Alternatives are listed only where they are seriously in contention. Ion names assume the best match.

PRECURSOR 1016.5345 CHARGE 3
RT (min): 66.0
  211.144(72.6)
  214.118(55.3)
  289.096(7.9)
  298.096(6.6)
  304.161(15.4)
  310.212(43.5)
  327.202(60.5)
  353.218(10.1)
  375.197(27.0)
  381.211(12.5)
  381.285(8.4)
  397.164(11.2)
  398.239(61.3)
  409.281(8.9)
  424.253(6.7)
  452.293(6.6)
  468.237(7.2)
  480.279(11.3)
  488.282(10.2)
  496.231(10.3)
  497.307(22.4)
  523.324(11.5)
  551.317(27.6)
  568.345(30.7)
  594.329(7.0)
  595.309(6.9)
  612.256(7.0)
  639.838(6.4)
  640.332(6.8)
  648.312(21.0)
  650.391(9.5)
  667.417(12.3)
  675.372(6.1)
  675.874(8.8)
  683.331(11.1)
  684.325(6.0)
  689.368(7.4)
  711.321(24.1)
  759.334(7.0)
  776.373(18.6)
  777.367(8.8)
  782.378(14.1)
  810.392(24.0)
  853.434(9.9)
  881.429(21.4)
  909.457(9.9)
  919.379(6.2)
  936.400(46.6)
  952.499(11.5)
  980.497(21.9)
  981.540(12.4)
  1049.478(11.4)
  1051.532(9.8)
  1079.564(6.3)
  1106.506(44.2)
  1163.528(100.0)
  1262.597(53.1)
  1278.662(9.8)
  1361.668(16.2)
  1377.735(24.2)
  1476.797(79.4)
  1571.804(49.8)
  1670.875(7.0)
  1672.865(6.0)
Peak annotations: 304.161 is y2+ | 375.197 is y3+ | 488.282 is y4+ | 648.312 is y5+ | 776.373 is y6+ | 936.400 is y7+ | 1049.478 is y8+ | 1106.506 is y9+ | 1163.528 is y10+ | 1262.597 is y11+ | 1361.668 is y12+ | 1571.804 is y14+ | 1670.875 is y15+ | 214.118 is b2+ | 327.202 is b3+ | 398.239 is b4+ | 497.307 is b5+ | 568.345 is b6+ | 667.417 is b7+ | 1278.662 is b12+ | 639.838 is b12++ | 1377.735 is b13+ | 689.368 is b13++ | 1476.797 is b14+ | 919.379 is y7-NH3+ | 211.144 is int PL | 289.096 is int C[Carbamidomethyl]Q | 298.096 is int C[Carbamidomethyl]H | 310.212 is int VPL | 397.164 is int VC[Carbamidomethyl]H | 409.281 is int VVPL | 496.231 is int VC[Carbamidomethyl]HV | 523.324 is int PLVVGG
Interpretation: [Carbamidomethyl]-GVLAVAVSQVC[Carbamidomethyl]HVVPLVVGGIC[Carbamidomethyl]QC[Carbamidomethyl]LAER (confidence 65%); anything else (confidence 35%)
Neutral mass: 3046.582 Da

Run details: Digestion enzyme: trypsin. MS2 fragmentation method: HCD.